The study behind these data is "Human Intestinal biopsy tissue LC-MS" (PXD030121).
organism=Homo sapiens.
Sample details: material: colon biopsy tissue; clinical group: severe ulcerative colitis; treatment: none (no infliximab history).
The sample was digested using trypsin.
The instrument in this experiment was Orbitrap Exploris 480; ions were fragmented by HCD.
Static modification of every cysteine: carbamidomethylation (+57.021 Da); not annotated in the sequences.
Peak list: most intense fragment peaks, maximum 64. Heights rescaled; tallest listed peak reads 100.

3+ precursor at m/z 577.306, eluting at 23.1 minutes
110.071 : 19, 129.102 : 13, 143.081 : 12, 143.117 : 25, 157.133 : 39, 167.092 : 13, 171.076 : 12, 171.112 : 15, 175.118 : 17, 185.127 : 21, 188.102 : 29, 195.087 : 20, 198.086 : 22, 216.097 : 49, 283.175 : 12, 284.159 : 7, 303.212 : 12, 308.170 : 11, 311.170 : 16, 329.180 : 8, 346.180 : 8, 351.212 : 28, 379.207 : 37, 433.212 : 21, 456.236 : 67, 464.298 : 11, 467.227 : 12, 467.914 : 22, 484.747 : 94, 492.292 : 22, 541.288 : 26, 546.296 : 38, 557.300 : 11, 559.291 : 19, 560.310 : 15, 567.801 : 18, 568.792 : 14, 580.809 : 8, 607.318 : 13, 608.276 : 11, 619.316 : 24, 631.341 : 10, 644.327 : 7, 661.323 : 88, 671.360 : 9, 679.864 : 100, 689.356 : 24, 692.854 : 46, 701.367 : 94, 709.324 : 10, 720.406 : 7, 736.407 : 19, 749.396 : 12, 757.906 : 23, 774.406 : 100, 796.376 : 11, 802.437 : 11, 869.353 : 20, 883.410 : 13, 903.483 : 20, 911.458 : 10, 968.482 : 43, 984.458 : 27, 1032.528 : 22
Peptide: none found
Precursor neutral mass: 1728.896 Da